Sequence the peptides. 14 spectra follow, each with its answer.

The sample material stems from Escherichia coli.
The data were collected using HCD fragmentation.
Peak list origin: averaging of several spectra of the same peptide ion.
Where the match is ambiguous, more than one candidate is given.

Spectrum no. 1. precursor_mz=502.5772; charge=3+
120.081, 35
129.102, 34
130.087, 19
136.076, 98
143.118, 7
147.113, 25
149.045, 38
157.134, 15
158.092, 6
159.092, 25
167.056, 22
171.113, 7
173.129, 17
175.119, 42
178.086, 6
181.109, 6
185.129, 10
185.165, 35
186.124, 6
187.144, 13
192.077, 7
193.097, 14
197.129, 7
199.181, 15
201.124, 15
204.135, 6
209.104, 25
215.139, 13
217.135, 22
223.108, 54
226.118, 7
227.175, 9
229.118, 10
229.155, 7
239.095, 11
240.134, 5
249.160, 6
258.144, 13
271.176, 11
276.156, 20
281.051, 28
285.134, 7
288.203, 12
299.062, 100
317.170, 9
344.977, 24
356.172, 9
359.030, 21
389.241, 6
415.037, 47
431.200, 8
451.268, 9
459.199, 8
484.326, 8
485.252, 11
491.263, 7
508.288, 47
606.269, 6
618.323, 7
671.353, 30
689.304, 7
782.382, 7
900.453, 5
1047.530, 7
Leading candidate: SYAHFTQYGYLR
Chance of being right: 0.99
Ion assignments:
120.081: immonium F
136.076: immonium Y
158.092: y1-17
175.119: y1
223.108: a2
271.176: y2-17
288.203: y2
356.172: internal AHF
431.200: a4
451.268: y3
459.199: b4
491.263: y4-17
508.288: y4
606.269: b5
671.353: y5
689.304: b6-18
782.382: y6-17
900.453: y7
1047.530: y8

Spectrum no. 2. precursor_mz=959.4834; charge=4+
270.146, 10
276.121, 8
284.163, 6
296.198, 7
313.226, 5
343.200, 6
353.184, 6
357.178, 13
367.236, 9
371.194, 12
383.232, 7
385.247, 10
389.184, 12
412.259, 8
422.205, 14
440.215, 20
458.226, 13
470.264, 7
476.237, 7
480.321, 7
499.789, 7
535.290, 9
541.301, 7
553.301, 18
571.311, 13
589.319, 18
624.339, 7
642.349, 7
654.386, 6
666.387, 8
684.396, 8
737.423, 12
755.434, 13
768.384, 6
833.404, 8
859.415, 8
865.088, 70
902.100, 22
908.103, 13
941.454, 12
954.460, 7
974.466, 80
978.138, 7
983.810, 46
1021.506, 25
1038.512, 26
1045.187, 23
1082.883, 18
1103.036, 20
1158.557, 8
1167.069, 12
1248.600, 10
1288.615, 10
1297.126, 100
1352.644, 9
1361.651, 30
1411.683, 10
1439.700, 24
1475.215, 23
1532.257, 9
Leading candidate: TSSLSILAIAGVEPYQEKPGEEYMNEAQLAHFRR
Chance of being right: 0.99
Ion assignments:
276.121: b3
357.178: internal AGVE
371.194: b4-18
385.247: internal SILA
389.184: internal PYQ
476.237: b5
499.789: y8^2
571.311: b6-18
589.319: b6
684.396: b7-18
755.434: b8-18
768.384: y12^2
865.088: y21^3
908.103: y22^3
974.466: y16^2
983.810: y25^3
1021.506: y26^3
1038.512: y17^2
1045.187: y27^3
1082.883: y28^3
1103.036: y18^2
1158.557: y19-17^2
1167.069: y19^2
1248.600: y20^2
1297.126: y21^2
1352.644: y22-18^2
1361.651: y22^2
1439.700: y24^2
1475.215: y25^2

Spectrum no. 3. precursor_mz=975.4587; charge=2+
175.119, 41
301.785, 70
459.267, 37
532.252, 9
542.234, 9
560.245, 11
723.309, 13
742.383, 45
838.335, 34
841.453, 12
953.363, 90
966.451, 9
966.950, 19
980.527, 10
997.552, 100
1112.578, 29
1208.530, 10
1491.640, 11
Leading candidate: STFSHYDDVRPGEVGQR
Chance of being right: 0.90
Ion assignments:
175.119: y1
459.267: y4
532.252: a5
542.234: b5-18
560.245: b5
723.309: b6
742.383: y7
838.335: b7
953.363: b8
966.451: parent-18^2
966.950: parent-17^2
980.527: y9-17
997.552: y9
1112.578: y10
1208.530: b10
1491.640: b13

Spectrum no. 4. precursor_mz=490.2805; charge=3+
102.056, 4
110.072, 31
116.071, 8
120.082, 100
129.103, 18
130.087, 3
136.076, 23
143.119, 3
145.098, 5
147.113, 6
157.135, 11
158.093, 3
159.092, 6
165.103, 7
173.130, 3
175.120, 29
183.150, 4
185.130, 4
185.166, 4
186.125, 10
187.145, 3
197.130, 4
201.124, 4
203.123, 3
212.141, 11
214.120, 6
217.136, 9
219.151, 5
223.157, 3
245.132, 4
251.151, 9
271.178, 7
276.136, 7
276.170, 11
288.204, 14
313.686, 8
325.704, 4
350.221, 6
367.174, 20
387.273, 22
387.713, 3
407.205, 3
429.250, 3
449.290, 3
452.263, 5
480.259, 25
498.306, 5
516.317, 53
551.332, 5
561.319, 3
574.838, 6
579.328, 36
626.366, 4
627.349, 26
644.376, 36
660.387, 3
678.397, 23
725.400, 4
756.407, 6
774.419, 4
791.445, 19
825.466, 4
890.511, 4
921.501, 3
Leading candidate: TQHLVVFQEVIR
Chance of being right: 0.99
Ion assignments:
102.056: immonium E
110.072: immonium H
120.082: immonium F
158.093: y1-17
175.120: y1
223.157: internal HL-28
251.151: internal HL
271.178: y2-17
276.136: internal FQ
288.204: y2
313.686: y5-18^2
350.221: internal HLV
367.174: b3
387.273: y3
387.713: y6-17^2
449.290: internal HLVV
452.263: a4
480.259: b4
498.306: y4-18
516.317: y4
551.332: a5
561.319: b5-18
579.328: b5
626.366: y5-18
627.349: y5-17
644.376: y5
660.387: b6-18
678.397: b6
774.419: y6-17
791.445: y6
825.466: b7
890.511: y7

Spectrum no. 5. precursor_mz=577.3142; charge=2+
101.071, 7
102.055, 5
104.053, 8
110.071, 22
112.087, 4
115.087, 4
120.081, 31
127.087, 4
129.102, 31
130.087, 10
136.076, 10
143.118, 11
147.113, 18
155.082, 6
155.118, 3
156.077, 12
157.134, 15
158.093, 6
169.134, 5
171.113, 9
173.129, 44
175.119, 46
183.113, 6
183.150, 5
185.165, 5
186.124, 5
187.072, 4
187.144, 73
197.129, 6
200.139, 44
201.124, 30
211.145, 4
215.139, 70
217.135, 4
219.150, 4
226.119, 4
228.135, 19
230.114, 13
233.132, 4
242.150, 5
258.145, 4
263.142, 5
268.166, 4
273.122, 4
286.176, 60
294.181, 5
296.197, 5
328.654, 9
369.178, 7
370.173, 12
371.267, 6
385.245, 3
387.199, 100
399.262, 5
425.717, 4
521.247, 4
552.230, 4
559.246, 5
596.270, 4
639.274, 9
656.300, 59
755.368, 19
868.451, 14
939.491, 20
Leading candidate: TLAIVPGDPDR
Chance of being right: 0.99
Ion assignments:
112.087: immonium R-17
127.087: internal PG-28
155.082: internal PG
158.093: y1-17
175.119: y1
187.144: a2
197.129: b2-18
215.139: b2
268.166: b3-18
273.122: y2-17
286.176: b3
328.654: y6^2
369.178: internal VPGD
370.173: y3-17
371.267: a4
387.199: y3
399.262: b4
559.246: y5
639.274: y6-17
656.300: y6
755.368: y7
868.451: y8
939.491: y9

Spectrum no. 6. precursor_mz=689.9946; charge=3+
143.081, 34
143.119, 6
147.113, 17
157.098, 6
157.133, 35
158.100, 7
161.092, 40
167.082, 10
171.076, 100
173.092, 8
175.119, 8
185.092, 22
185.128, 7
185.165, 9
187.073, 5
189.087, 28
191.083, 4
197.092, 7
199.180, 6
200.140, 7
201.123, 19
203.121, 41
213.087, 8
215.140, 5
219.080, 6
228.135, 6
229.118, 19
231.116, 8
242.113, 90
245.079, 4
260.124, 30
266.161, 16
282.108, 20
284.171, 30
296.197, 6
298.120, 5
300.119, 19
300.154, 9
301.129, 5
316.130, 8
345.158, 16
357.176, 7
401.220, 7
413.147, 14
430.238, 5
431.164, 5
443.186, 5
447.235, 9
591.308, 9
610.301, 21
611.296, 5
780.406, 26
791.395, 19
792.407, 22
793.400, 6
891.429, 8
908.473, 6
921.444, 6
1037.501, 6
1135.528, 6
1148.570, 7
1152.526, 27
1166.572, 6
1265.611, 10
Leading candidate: STAIDPSMIDEQGIYYHK
Chance of being right: 0.99
Ion assignments:
147.113: y1
157.098: internal PS-28
157.133: internal AI-28
161.092: a2
167.082: internal PS-18
171.076: b2-18
173.092: internal TA
185.092: internal PS
185.128: internal AI
189.087: b2
191.083: internal SM-28
201.123: internal ID-28
213.087: internal DP
219.080: internal SM
229.118: internal ID
242.113: b3-18
245.079: internal DE
260.124: b3
266.161: y2-18
282.108: internal DPS-18
284.171: y2
298.120: internal PSM-18
300.119: internal DPS
300.154: internal AID
301.129: internal YH
316.130: internal PSM
431.164: internal DPSM
447.235: y3
610.301: y4
611.296: y4 M+1
780.406: y6
891.429: y7-17
908.473: y7
1037.501: y8
1152.526: y9
1265.611: y10

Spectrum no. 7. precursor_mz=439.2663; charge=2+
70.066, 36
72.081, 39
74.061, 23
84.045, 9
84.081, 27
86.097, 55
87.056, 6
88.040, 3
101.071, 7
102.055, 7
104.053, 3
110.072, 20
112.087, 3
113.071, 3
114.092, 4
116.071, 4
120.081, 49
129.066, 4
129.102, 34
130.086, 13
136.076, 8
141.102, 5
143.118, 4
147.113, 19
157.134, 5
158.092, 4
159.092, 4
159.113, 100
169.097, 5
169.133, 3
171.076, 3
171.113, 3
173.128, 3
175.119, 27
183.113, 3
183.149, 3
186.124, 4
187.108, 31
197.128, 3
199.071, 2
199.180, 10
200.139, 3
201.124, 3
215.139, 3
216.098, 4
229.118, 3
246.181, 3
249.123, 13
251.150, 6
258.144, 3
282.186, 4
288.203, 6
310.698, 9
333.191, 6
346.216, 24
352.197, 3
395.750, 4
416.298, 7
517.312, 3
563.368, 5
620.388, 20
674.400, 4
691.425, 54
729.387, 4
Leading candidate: SVAGFKIR
Chance of being right: 0.99
Ion assignments:
72.081: immonium V
84.081: immonium K-17
86.097: immonium L/I
101.071: internal AG-28
112.087: immonium R-17
120.081: immonium F
129.066: internal AG
143.118: internal VA-28
158.092: y1-17
159.113: a2
169.097: b2-18
171.113: internal VA
175.119: y1
187.108: b2
258.144: b3
282.186: y4^2
288.203: y2
310.698: y5^2
333.191: internal GFK
346.216: y6^2
395.750: y7^2
416.298: y3
563.368: y4
620.388: y5
674.400: y6-17
691.425: y6

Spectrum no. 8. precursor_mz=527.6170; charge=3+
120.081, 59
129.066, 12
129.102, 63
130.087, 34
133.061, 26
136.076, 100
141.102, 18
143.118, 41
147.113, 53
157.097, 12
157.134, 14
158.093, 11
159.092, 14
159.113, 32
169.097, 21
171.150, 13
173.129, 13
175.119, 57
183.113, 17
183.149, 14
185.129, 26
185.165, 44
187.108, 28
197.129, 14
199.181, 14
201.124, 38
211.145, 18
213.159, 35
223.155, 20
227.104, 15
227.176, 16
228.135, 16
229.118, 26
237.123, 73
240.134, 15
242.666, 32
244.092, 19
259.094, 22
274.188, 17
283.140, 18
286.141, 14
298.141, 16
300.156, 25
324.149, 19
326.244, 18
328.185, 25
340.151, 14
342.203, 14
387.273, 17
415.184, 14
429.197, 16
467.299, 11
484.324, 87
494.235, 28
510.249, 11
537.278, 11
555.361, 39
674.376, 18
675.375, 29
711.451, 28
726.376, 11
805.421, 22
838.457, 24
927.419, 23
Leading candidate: SVWHC[Carbamidomethyl]SLGVAPLVR
Chance of being right: 0.99
Ion assignments:
158.093: y1-17
159.092: immonium W
159.113: a2
169.097: b2-18
175.119: y1
187.108: b2
228.135: internal GVA
242.666: y4^2
274.188: y2
387.273: y3
467.299: y4-17
484.324: y4
510.249: b4
555.361: y5
711.451: y7
927.419: b8

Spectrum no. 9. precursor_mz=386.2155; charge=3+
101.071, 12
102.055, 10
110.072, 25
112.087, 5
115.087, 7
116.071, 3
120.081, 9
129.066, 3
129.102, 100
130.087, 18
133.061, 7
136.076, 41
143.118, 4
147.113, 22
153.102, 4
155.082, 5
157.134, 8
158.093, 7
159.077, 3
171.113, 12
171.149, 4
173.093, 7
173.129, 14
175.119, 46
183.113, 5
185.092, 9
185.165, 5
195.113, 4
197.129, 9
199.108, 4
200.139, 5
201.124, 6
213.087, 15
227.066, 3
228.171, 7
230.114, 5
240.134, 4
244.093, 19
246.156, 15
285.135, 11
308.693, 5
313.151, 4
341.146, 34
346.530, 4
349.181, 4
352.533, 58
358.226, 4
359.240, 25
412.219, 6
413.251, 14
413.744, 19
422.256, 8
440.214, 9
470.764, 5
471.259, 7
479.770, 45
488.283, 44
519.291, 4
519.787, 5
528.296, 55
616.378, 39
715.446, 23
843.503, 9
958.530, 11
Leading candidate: TPDQVKEIAR
Chance of being right: 0.99
Ion assignments:
101.071: immonium Q
102.055: immonium E
112.087: immonium R-17
158.093: y1-17
171.113: a2
175.119: y1
185.092: internal PD-28
199.108: b2
213.087: internal PD
228.171: internal VK
244.093: internal DQ
246.156: y2
308.693: y5^2
341.146: internal PDQ
352.533: y9^3
358.226: y6^2
359.240: y3
413.251: y7-18^2
413.744: y7-17^2
422.256: y7^2
440.214: internal PDQV
470.764: y8-18^2
471.259: y4-17
479.770: y8^2
488.283: y4
519.291: y9-18^2
519.787: y9-17^2
528.296: y9^2
616.378: y5
715.446: y6
843.503: y7
958.530: y8

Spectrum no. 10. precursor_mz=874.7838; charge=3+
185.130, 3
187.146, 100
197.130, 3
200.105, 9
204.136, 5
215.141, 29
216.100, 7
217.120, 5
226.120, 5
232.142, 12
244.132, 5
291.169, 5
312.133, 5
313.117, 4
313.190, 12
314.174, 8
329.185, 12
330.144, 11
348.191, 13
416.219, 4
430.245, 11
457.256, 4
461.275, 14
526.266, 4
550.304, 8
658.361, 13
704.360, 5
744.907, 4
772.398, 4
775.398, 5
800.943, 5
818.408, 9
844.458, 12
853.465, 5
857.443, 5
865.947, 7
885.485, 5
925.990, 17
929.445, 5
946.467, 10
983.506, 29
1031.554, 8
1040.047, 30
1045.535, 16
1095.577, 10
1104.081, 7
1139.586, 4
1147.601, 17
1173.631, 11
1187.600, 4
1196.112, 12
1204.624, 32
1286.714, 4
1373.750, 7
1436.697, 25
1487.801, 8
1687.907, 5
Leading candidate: TINSQLDYSLNSLKVQNQDLGSGK
Chance of being right: 0.99
Ion assignments:
187.146: a2
197.130: b2-18
204.136: y2
215.141: b2
216.100: internal SQ
291.169: y3
312.133: internal NSQ-18
329.185: b3
330.144: internal NSQ
348.191: y4
416.219: b4
461.275: y5
526.266: b5-18
704.360: y7
772.398: b7
800.943: y15^2
818.408: y8
844.458: y16^2
925.990: y17^2
929.445: y9-17
946.467: y9
983.506: y18^2
1040.047: y19^2
1045.535: y10
1104.081: y20^2
1147.601: y21^2
1173.631: y11
1196.112: y22-17^2
1204.624: y22^2
1286.714: y12
1373.750: y13
1487.801: y14
1687.907: y16

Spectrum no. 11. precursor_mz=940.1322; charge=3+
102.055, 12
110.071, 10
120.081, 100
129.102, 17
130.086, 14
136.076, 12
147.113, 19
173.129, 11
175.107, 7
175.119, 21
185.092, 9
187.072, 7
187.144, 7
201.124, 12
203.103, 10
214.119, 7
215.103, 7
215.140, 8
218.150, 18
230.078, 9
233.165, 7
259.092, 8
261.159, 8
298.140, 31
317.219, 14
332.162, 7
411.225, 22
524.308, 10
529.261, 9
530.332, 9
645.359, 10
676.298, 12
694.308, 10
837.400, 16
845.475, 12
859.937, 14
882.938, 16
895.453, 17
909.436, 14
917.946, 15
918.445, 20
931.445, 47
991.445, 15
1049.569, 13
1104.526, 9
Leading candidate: TTFGESAPAELLFEEFGFTVDNVVAK
Chance of being right: 0.90
Ion assignments:
102.055: immonium E
120.081: immonium F
129.102: y1-18
130.086: y1-17
147.113: y1
175.107: a2
185.092: b2-18
187.072: internal GE
201.124: y2-17
203.103: b2
214.119: internal NV
215.103: internal VD
218.150: y2
230.078: internal DN
233.165: internal LF-28
259.092: internal EE
261.159: internal LF
298.140: internal PAE
317.219: y3
332.162: b3-18
411.225: internal PAEL
524.308: internal PAELL
530.332: y5
645.359: y6
676.298: b7-18
694.308: b7
845.475: y8
991.445: b10
1049.569: y10
1104.526: b11

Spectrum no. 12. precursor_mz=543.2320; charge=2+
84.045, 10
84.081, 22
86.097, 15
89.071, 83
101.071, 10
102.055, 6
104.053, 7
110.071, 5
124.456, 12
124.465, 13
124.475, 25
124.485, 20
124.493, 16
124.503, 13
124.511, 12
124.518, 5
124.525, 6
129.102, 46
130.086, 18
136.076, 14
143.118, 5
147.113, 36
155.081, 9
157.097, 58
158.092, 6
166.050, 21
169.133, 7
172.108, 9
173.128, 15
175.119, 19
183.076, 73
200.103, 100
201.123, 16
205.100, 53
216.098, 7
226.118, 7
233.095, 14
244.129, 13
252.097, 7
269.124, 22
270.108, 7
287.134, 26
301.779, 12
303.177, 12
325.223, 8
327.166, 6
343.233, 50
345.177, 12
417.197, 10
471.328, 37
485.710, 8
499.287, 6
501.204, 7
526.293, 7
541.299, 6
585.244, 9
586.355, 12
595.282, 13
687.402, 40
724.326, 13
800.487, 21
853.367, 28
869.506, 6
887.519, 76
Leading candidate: TMEEYEQR
Chance of being right: 0.90
Ion assignments:
84.045: immonium E-18
101.071: immonium Q
102.055: immonium E
104.053: immonium M
136.076: immonium Y
158.092: y1-17
175.119: y1
205.100: a2
233.095: b2
303.177: y2
595.282: y4
724.326: y5
853.367: y6

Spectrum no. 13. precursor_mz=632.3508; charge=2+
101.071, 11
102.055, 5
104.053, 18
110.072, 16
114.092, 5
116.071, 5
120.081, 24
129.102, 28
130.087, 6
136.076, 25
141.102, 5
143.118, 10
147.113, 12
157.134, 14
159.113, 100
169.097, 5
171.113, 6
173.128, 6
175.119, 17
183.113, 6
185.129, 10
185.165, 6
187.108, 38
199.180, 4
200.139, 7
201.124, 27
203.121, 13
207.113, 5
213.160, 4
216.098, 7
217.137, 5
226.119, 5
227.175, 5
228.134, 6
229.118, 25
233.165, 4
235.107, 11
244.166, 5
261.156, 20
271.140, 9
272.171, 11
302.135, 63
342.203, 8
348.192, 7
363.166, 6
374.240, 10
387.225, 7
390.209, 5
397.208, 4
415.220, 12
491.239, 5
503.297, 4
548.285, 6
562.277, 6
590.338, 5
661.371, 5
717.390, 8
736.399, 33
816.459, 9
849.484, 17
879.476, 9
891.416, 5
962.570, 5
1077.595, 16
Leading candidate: SVDLLFSQLNK
Chance of being right: 0.99
Ion assignments:
101.071: immonium Q
120.081: immonium F
129.102: y1-18
130.087: y1-17
147.113: y1
159.113: a2
169.097: b2-18
187.108: b2
199.180: internal LL-28
200.139: internal LN-28
201.124: internal DL-28
207.113: internal FS-28
216.098: internal SQ
227.175: internal LL
228.134: internal LN
229.118: internal DL
235.107: internal FS
261.156: y2
302.135: b3
342.203: internal DLL
348.192: internal LFS
363.166: internal FSQ
374.240: y3
387.225: a4
397.208: b4-18
415.220: b4
736.399: y6
849.484: y7
962.570: y8
1077.595: y9

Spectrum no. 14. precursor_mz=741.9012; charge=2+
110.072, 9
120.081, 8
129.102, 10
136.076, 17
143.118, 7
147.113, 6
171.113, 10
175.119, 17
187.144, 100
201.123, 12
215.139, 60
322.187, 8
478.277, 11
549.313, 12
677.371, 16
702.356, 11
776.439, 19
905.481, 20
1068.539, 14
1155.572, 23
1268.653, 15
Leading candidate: TILSYEVQAGVFR
Chance of being right: 0.99
Ion assignments:
120.081: immonium F
136.076: immonium Y
175.119: y1
187.144: a2
201.123: internal LS
215.139: b2
322.187: y2
478.277: y4
549.313: y5
677.371: y6
776.439: y7
905.481: y8
1068.539: y9
1155.572: y10
1268.653: y11